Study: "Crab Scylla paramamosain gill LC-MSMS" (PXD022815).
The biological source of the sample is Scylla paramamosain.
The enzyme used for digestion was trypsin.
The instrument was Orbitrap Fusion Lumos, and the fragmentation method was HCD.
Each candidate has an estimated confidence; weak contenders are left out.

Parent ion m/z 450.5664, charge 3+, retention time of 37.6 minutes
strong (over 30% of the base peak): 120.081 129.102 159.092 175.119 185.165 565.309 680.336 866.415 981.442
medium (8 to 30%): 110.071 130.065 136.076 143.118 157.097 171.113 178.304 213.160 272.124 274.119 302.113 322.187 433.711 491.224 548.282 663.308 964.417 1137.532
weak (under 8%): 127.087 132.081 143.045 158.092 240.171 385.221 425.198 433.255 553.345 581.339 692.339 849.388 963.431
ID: VLGVDWDDKFR, probability 0.99
Molecular formula: C62H92N16O18
Calculated mass: 1348.6776 Da
Matched intensity: 88%
Cleavages seen: 7 of 10
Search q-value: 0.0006
Source protein: AAA+ ATPase domain-containing protein (O3P69_001483, A0AAW0UXR1)
Taxon: Scylla paramamosain
Cleavage: one end was not made by the enzyme
Residues whose order the peaks leave open: V1-L2, G3-V4, D8-K9
Labelled peaks:
120.081: F immonium
129.102: int GV-CO
143.118: int LG-CO
157.097: int GV
158.092: y1-NH3
159.092: W immonium
171.113: int LG
175.119: y1
185.165: a2
213.160: b2
272.124: int GVD
274.119: int DW-CO
302.113: int DW
322.187: y2
425.198: y6-NH3(2+)
433.255: y3-NH3
433.711: y6(2+)
491.224: y7(2+)
548.282: y4-NH3
565.309: y4
663.308: y5-NH3
680.336: y5
849.388: y6-NH3
866.415: y6
963.431: y7-H2O
964.417: y7-NH3
981.442: y7
1137.532: y9